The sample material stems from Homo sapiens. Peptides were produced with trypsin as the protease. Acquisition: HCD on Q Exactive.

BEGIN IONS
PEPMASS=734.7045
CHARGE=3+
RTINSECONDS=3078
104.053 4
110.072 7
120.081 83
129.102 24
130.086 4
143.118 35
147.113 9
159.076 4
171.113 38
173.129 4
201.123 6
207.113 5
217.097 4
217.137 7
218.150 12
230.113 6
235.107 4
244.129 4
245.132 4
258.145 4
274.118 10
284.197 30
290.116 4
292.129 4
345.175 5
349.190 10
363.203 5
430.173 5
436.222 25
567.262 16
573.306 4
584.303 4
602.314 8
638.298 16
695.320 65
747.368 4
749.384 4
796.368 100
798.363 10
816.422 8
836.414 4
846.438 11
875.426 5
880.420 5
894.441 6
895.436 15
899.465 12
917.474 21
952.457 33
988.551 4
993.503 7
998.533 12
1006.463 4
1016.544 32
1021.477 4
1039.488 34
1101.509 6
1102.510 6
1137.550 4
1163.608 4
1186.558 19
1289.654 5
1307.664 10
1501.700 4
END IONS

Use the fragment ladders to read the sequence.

The precursor appears at m/z 734.7045 with charge 3+; its neutral mass is 2201.092 Da.

y ions: C-terminus first, starting mass water plus a proton (19.018):
y1 147.113: +128.095 = K
y2 218.150: +71.037 = A
y3 349.190: +131.040 = M
y4 436.222: +87.032 = S
y5 567.262: +131.040 = M
y6 638.298: +71.036 = A
y7 695.320: +57.022 = G
y8 796.368: +101.048 = T
y9 895.436: +99.068 = V
y10 952.457: +57.021 = G
y11 1039.488: +87.031 = S
y12 1186.558: +147.070 = F
y 1501.700: +315.142 = a stretch that the mass alone does not identify
From the end of the y ladder to the whole peptide (MH+): 700.40 = a stretch that the mass alone does not identify

From the N-terminus, the b series, with one proton (1.007) as its origin:
b2 171.113: +170.106 = possibly A + V, or G + L/I (order not shown)
b3 284.197: +113.084 = L/I
b 573.306: +289.109 = a stretch that the mass alone does not identify
b 816.422: +243.116 = possibly D + K, or G + W, or R + S (order not shown)
b 917.474: +101.052 = T
b 1016.544: +99.070 = V
b 1163.608: +147.064 = F
b 1307.664: +144.056 = possibly G + S (order not shown)

The complement of y 1501.700 lies 128.10 from b 573.306: K
The complement of y 1501.700 lies 115.02 from b 816.422: D

Putting the steps together: [gap 170.106]L[gap 289.109]KDTVFSGVTGAMSMAK. This is not a full sequence. Read L as L or I.

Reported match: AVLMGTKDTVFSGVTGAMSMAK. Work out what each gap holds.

Gap 170.106 -> AV (170.106)
Gap 289.109 -> MGT (289.110)
Peptide mass: 2201.089 Da (calculated).

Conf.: 99%
Matched peaks: 796.368 is y8, 120.081 is Imm-F, 695.320 is y7, 171.113 is b2, 143.118 is a2, 1039.488 is y11, 952.457 is y10, 1016.544 is b10, 284.197 is b3, 436.222 is y4, 129.102 is y1-H2O, 917.474 is b9, 1186.558 is y12, 638.298 is y6, 567.262 is y5, 895.436 is y9, 218.150 is y2, 899.465 is b9-H2O, 998.533 is b10-H2O, 1307.664 is b13, 274.118 is FSG-H2O internal, 349.190 is y3, 147.113 is y1, 816.422 is b8, 217.137 is LM-CO internal, 201.123 is y2-NH3, 894.441 is y18(2+), 230.113 is TGA internal, 875.426 is b18-NH3(2+), 1289.654 is b13-H2O, 207.113 is FS-CO internal, 345.175 is TKD internal, 988.551 is a10, 258.145 is GVT internal, 573.306 is b6, 104.053 is Imm-M, 159.076 is GT internal, 217.097 is FS-H2O internal, 292.129 is FSG internal, 235.107 is FS internal, 245.132 is LM internal, 1163.608 is b11, 1501.700 is y15, 244.129 is KD internal, 1021.477 is y11-H2O, 290.116 is MGT internal, 130.086 is y1-NH3